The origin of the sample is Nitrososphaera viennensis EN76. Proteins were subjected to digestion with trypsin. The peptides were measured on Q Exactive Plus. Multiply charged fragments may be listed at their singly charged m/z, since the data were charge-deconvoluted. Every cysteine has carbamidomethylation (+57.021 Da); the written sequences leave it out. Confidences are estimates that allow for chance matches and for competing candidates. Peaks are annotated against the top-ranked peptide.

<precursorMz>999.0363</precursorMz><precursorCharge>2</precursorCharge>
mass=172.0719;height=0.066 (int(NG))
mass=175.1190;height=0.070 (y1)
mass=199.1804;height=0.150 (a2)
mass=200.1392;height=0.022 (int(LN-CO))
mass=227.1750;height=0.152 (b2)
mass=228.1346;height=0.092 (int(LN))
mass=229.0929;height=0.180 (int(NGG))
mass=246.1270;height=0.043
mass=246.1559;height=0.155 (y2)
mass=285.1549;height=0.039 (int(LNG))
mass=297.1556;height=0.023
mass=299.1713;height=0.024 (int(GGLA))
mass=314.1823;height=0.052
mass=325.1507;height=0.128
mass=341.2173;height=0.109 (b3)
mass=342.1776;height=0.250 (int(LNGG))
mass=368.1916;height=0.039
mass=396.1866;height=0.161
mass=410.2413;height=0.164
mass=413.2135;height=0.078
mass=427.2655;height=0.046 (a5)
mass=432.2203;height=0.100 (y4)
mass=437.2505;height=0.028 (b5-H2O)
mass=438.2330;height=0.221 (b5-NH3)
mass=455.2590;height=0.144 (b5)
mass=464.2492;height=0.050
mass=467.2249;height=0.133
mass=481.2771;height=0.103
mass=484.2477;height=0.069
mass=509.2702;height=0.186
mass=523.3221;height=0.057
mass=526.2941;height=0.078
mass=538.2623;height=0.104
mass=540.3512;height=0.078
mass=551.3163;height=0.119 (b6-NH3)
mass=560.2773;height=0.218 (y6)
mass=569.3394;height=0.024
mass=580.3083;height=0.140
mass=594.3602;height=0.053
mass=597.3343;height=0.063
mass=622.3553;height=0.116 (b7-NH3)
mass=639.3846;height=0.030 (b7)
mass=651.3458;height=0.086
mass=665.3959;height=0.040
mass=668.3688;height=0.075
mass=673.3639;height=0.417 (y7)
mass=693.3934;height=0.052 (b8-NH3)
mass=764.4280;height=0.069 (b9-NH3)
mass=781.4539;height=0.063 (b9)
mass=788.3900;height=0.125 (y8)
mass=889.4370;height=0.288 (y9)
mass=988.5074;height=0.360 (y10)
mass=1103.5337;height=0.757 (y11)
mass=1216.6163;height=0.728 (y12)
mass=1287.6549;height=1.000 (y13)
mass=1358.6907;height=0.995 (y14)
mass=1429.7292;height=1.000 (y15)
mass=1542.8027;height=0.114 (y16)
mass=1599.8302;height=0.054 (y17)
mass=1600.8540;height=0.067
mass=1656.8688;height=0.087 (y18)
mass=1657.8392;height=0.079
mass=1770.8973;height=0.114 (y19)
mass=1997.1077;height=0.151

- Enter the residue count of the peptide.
  A total of 21 residues.

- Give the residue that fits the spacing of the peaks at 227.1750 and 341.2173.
  A difference of 114.0423 is observed; it matches asparagine (N), residue mass 114.0429.

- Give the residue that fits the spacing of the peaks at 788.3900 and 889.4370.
  Difference 101.0470, in line with threonine (T) (residue mass 101.0477).

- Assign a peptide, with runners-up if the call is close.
  ILNGGLAAALDVTDLGAGEAR - 0.99

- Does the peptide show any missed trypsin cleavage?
  No site was missed.

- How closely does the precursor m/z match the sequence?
  Theory gives m/z 999.0367; the error is then -0.4 ppm.

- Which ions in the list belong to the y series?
  y1, y2, y4, y6, y7, y8, y9, y10, y11, y12, y13, y14, y15, y16, y17, y18 and y19.

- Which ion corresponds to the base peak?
  mz=1429.7292; ion=y15; description=the last 15 residues (AAALDVTDLGAGEAR), charge 1+